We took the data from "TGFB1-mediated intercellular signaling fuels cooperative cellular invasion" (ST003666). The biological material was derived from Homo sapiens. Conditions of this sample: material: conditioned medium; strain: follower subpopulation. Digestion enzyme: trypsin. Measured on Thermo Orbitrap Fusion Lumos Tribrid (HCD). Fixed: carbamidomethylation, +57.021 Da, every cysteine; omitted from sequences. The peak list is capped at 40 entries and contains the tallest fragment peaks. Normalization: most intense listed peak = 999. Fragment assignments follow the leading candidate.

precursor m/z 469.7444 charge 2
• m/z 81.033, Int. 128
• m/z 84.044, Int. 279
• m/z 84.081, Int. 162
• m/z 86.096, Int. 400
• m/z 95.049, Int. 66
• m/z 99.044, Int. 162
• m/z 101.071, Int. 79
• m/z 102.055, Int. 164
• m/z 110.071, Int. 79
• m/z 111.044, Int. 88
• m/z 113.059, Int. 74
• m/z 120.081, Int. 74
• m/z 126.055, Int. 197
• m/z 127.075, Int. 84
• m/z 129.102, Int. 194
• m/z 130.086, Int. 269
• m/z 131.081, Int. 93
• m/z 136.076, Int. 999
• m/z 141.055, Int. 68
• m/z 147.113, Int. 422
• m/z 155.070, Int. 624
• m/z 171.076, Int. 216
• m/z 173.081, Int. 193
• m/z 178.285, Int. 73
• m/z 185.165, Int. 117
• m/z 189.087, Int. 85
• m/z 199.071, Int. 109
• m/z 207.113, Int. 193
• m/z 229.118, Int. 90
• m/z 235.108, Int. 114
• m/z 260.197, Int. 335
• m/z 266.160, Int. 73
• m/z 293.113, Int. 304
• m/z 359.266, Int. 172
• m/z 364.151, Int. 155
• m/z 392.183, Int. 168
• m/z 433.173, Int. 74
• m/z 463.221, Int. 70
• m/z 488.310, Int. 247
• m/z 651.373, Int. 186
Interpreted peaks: [(147.11, "y1 +K"), (260.20, "y2 +I"), (359.27, "y3 +V"), (488.31, "y4 +E"), (651.37, "y5 +Y"), (129.10, "y1-H2O"), (130.09, "y1-NH3"), (199.07, "b2-H2O"), (433.17, "b4-H2O"), (102.06, "a1"), (189.09, "a2"), (207.11, "internal-AY-CO"), (229.12, "internal-EV"), (235.11, "internal-AY"), (293.11, "internal-YE"), (364.15, "internal-AYE"), (392.18, "internal-YEV"), (463.22, "internal-AYEV"), (84.04, "imm(E-H2O)"), (84.08, "imm(K-NH3)"), (86.10, "imm(L/I)"), (136.08, "imm(Y)")]
Proposed peptide: ESAYEVIK
Assignment confidence: near certain, 99%
Mods: none; Molecular formula: C42H67N9O15; Measured neutral mass: 937.474 Da; Specificity: one end was not made by the enzyme; Stretches of unproven order: E1-A3